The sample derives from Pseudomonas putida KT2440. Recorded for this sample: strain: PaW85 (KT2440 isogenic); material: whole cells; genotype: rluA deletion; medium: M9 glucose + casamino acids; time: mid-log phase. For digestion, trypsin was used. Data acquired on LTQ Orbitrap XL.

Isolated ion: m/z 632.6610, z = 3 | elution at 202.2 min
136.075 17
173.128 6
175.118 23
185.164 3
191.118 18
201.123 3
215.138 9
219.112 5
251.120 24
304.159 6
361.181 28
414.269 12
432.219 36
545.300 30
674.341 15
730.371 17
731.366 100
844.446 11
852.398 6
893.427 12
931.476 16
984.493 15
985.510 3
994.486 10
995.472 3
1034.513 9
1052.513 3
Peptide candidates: {"KMLFGMGSLSLGELAGER": "99%"}
Mods: none
Precursor error: -1.7 ppm
Bonds covered: 10 of 17
Order not shown by the fragments: K1-S8
Identified fragments: y1 at 175.118; y2 at 304.159; y3 at 361.181; y4 at 432.219; y5 at 545.300; y6 at 674.341; y7 at 731.366; y8 at 844.446; y9 at 931.476; b8 at 852.398; b10 at 1052.513; b10-H2O at 1034.513; internal-SL-CO at 173.128; internal-SL at 201.123